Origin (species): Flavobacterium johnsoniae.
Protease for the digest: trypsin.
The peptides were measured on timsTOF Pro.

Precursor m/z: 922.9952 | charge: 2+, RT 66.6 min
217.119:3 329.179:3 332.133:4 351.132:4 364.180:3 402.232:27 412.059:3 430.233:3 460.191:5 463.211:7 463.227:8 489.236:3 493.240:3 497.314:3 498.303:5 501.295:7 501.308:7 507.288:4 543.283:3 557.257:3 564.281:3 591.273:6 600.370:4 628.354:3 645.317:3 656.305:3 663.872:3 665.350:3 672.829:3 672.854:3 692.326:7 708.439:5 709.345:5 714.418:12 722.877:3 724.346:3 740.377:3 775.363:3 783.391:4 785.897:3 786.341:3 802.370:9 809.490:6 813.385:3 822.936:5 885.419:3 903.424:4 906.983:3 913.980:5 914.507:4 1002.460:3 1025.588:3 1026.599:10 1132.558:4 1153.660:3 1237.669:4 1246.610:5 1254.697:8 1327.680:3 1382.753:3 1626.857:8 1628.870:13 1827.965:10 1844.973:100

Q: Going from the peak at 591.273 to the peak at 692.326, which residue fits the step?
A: The residue mass of threonine (T) is 101.048, which matches the gap of 101.053.

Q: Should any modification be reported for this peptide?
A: The answer is no.

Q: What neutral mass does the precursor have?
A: 1843.976 Da, obtained as 2 × (m/z − 1.00728).

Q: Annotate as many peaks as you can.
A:
| m/z | ion |
|---|---|
| 217.119 | y2 |
| 402.232 | y4 |
| 501.308 | y5 |
| 600.370 | y6 |
| 714.418 | y7 |
| 1025.588 | y10 |
| 1153.660 | y11 |
| 1254.697 | y12 |
| 1382.753 | y14 |
| 822.936 | y16^2 |
| 463.211 | b4 |
| 591.273 | b6 |
| 692.326 | b7 |
| 1628.870 | b16 |
| 809.490 | y8-18 |
| 1237.669 | y12-17 |
| 1626.857 | y16-18 |
| 802.370 | b8-18 |
| 903.424 | b9-18 |
| 913.980 | precursor-18^2 |
| 1844.973 | precursor |

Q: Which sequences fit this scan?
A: LSFDGATQTPINVVGKPT - very high, 99%

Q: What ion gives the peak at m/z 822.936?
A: m/z 822.936 corresponds to y16^2, i.e. the last 16 residues (FDGATQTPINVVGKPT), charge 2+.

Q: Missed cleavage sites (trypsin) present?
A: No missed cleavages.

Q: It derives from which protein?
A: Hypothetical lipoprotein (Fjoh_0820, A5FLS2), residues 108 to 125.